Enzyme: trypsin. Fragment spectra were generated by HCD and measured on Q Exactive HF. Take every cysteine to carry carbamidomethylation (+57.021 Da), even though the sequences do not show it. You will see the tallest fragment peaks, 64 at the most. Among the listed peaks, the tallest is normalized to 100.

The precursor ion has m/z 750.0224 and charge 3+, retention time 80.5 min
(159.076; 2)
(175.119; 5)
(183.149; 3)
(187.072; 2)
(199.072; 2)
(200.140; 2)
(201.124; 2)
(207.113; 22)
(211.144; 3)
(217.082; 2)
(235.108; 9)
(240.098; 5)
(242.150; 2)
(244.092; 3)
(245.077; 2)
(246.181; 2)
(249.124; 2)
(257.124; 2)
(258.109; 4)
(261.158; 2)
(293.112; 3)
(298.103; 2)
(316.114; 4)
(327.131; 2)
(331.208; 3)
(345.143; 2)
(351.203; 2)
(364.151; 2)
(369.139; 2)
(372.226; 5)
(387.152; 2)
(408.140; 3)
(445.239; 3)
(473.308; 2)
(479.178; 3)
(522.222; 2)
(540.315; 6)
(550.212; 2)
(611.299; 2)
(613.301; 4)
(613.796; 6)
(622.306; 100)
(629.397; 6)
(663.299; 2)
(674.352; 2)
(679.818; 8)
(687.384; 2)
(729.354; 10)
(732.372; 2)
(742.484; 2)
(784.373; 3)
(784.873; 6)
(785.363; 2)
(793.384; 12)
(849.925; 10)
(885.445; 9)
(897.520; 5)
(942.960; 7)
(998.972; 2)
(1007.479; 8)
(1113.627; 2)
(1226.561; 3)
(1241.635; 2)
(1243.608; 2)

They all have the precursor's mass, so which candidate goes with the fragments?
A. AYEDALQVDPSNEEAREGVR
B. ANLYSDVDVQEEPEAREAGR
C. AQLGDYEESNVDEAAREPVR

AYEDALQVDPSNEEAREGVR (A). In terms of matched b and y ions, the counts are 17 for A, 2 for B and 1 for C.

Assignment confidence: secure
Fragment ions:
m/z 622.306: y(11)++
m/z 207.113: a(2)
m/z 793.384: y(14)++
m/z 849.925: y(15)++
m/z 729.354: y(13)++
m/z 235.108: b(2)
m/z 885.445: y(16)++
m/z 1007.479: y(18)++
m/z 679.818: y(12)++
m/z 942.960: y(17)++
m/z 784.873: y(14)-NH3++
m/z 613.796: y(11)-NH3++
m/z 175.119: y(1)
m/z 316.114: int EDA
m/z 613.301: y(11)-H2O++
m/z 479.178: b(4)
m/z 784.373: y(14)-H2O++
m/z 408.140: int YED
m/z 244.092: int NE
m/z 293.112: int YE
m/z 331.208: y(3)
m/z 245.077: int ED
m/z 242.150: int LQ
m/z 187.072: int DA
m/z 550.212: b(5)
m/z 522.222: a(5)
m/z 217.082: int ED-CO
m/z 298.103: int EDA-H2O
m/z 159.076: int DA-CO
m/z 687.384: y(6)
m/z 998.972: y(18)-NH3++
m/z 1243.608: y(11)
m/z 364.151: b(3)
m/z 663.299: b(6)
Likely also present: AANEDQQIGVNIVK (2+), giving y(2) 246.181, b(3) 257.124, y(4) 473.308, y(6) 629.397, y(7) 742.484, y(10) 1113.627